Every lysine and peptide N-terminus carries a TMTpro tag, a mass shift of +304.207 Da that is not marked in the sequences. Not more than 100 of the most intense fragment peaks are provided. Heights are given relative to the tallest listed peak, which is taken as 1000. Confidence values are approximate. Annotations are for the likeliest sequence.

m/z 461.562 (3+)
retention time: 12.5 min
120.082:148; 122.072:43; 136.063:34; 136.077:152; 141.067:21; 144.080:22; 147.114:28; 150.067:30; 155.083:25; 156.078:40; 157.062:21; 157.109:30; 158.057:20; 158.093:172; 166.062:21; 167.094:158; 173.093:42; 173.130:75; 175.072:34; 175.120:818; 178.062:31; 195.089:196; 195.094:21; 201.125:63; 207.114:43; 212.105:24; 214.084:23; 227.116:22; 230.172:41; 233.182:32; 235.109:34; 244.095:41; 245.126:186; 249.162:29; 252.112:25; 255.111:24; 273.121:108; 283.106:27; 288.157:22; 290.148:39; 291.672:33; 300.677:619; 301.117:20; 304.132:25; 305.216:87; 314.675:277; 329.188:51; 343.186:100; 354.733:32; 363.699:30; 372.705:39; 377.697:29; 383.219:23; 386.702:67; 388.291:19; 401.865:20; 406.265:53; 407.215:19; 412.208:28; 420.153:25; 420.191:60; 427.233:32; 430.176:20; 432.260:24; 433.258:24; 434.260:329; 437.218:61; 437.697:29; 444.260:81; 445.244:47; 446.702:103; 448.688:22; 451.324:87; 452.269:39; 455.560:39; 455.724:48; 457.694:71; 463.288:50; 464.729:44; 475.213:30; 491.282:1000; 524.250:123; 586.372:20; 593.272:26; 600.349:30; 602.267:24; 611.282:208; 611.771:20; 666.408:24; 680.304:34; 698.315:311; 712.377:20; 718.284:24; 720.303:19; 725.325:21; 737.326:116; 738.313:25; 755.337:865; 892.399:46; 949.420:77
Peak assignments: 175.12: y1 +R, 290.15: y2 +D, 437.22: y3 +F, 524.25: y4 +S, 611.28: y5 +S, 698.32: y6 +S, 755.34: y7 +G, 892.40: y8 +H, 446.70: y8^2, 949.42: y9 +G, 475.21: y9^2, 434.26: b1 +E, 491.28: b2 +G, 314.68: b3^2 +H, 343.19: b4^2 +G, 386.70: b5^2 +S, 157.11: y1-H2O, 158.09: y1-NH3, 273.12: y2-NH3, 420.19: y3-NH3, 593.27: y5-H2O, 680.30: y6-H2O, 737.33: y7-H2O, 738.31: y7-NH3, 437.70: y8-H2O^2, 377.70: b5-H2O^2, 464.73: b7-H2O^2, 406.27: a1, 463.29: a2, 600.35: a3, 455.56: precursor-H2O^3, 157.06: internal-SS-H2O, 167.09: internal-GH-CO, 175.07: internal-SS, 195.09: internal-GH, 207.11: internal-SF-CO, 235.11: internal-SF, 252.11: internal-GHG, 120.08: Imm-F, 305.22: intact tag
Potential peptides:
1) EGHGSSSFDR (99%)
Mods: only the fixed ones; Elemental formula: C51[13C]7H88N16[15N]2O21; Calculated mass: 1381.6547 Da; Share of listed intensity explained: 68%; Backbone bonds with an ion: 9 of 9; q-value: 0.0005; Species: Mus musculus; Stretches of unproven order: none

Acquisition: Sample organism: Mus musculus. Conditions of this sample: run type: fraction series; material: hippocampus; fraction: 20. Enzymatic digestion was performed using trypsin. Instrument = Orbitrap Exploris 480; fragmentation = HCD.